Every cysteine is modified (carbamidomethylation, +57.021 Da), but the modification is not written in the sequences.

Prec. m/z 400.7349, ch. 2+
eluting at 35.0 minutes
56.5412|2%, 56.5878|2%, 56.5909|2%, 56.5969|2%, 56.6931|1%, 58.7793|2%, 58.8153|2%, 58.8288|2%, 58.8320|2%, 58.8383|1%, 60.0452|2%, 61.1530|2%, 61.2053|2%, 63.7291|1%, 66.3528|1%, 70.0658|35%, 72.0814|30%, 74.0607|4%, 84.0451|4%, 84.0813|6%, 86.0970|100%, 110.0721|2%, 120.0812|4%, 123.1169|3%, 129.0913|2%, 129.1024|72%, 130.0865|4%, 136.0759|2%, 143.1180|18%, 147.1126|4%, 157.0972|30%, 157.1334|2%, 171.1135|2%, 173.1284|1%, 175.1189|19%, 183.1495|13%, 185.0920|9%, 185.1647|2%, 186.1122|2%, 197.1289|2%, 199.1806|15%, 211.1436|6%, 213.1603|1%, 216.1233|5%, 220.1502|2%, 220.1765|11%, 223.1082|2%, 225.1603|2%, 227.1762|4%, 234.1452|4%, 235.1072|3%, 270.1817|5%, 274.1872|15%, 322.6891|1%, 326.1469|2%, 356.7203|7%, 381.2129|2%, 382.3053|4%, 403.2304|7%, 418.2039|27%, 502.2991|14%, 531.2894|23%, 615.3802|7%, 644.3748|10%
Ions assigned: 175.1189 -> y1 +R; 418.2039 -> y3 +NE; 531.2894 -> y4 +L; 644.3748 -> y5 +L; 322.6891 -> y5++; 157.0972 -> b2 +GV; 270.1817 -> b3 +L; 129.1024 -> a2; 185.1647 -> internal-VL-CO; 199.1806 -> internal-LL-CO; 213.1603 -> internal-VL; 227.1762 -> internal-LL; 72.0814 -> V immonium; 84.0451 -> E-H2O immonium; 86.0970 -> L/I immonium
Candidate sequences:
- GVLLNER | 80%
Neutral mass: 799.455 Da

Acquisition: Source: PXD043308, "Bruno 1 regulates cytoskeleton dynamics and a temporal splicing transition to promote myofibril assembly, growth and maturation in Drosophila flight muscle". Taxonomy: Drosophila melanogaster. For digestion, trypsin was used. Instrument: Q Exactive HF, HCD.